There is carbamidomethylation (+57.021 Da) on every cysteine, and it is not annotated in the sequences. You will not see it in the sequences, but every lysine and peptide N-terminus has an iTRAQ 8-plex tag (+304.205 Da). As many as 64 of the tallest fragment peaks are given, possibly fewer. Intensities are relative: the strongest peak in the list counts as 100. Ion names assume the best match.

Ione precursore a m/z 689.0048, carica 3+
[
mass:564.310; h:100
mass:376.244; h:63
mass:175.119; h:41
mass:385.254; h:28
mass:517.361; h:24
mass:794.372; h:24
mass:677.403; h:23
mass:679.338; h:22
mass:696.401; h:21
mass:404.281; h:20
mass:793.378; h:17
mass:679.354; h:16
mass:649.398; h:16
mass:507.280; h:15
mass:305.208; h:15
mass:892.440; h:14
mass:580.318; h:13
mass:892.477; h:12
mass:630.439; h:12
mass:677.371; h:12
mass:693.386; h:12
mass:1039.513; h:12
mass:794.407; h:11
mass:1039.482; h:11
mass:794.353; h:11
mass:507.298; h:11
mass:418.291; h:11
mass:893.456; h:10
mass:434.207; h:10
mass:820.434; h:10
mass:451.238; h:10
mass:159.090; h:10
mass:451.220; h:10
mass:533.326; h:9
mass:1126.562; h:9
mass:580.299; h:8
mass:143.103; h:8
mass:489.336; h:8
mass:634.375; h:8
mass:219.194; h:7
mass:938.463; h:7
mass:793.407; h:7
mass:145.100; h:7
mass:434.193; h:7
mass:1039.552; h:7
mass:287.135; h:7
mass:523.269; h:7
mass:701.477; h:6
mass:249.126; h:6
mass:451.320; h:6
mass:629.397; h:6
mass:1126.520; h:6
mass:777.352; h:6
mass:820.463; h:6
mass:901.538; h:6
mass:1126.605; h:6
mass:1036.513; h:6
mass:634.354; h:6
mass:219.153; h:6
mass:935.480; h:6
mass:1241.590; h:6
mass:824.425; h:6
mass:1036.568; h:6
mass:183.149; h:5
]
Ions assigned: nothing assigned
Leading candidate: unassigned
Measured neutral mass: 2063.993 Da

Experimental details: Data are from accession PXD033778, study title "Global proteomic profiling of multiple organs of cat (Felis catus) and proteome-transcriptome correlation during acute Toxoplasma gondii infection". The sample was obtained from Felis catus. The sample: time: 7 days post-infection. Peptides were generated by digestion with trypsin. Acquisition was done on TripleTOF 5600.